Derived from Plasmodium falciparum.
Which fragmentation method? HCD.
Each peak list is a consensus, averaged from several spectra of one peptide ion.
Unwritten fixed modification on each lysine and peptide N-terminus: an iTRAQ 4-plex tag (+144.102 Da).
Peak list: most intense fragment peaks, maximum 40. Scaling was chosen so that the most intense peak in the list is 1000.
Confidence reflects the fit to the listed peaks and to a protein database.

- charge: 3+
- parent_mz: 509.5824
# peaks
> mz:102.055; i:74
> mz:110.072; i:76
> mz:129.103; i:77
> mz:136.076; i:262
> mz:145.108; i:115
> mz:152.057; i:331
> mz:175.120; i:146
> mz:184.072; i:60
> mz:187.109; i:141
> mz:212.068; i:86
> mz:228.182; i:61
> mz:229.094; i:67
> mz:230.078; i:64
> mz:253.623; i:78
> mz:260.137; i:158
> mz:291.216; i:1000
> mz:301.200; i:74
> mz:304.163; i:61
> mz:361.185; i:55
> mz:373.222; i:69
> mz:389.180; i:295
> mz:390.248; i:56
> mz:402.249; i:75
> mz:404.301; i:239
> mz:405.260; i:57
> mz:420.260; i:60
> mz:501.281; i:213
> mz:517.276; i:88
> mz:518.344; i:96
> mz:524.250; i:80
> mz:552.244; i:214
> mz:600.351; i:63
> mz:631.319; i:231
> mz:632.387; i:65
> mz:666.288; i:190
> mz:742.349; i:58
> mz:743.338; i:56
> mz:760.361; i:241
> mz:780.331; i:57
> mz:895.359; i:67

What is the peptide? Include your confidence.
DEYNNDNNIK, probability 99%

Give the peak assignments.
102.055 imm(E), 136.076 imm(Y), 145.108 tag ion, 229.094 int NN, 230.078 int ND, 260.137 b1, 291.216 y1, 361.185 a2, 389.180 b2, 404.301 y2, 518.344 y3, 524.250 a3, 552.244 b3, 632.387 y4, 666.288 b4, 780.331 b5, 895.359 b6

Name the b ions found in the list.
b1, b2, b3, b4, b5 and b6.

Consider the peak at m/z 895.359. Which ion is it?
The signal at m/z 895.359 is annotated b6: the first 6 residues (DEYNND), charge 1+.